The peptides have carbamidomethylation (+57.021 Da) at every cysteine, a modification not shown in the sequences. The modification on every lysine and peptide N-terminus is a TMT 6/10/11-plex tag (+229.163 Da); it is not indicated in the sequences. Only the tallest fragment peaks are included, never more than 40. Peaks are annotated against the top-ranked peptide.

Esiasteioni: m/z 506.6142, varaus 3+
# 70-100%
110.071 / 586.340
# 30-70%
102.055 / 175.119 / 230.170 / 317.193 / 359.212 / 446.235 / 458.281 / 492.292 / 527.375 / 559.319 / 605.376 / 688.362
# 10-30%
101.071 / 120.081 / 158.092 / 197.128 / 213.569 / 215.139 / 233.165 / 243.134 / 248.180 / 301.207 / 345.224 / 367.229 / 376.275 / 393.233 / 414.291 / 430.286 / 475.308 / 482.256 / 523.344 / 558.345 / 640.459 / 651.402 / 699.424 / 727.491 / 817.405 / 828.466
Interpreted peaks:
mz,ion
110.07,imm. H
175.12,y1
230.17,tag ion
605.38,y5
492.29,y4
120.08,imm. F
158.09,y1-NH3
345.22,y3
482.26,b2
367.23,b1
Leading candidate: HN(deam)SSGSILFLGR
Assignment confidence: confident
Lower-ranked matches: -
Modified residues: deamidation on N2 | Bond coverage: 6 of 11 | From protein: Leukocyte elastase inhibitor (SERPINB1, P30740) | Location: 364-375 | Measured neutral mass: 1516.821 Da

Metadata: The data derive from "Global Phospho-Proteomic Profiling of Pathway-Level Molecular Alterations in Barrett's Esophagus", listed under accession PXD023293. Species: Homo sapiens. The sample: material: esophageal biopsy; multiplexed: Barrett's esophagus, paired adjacent normal and non-Barrett's control biopsies. The digesting enzyme was trypsin. Run on Q Exactive HF-X. Charge deconvolution was applied to those fragments whose charge was readable.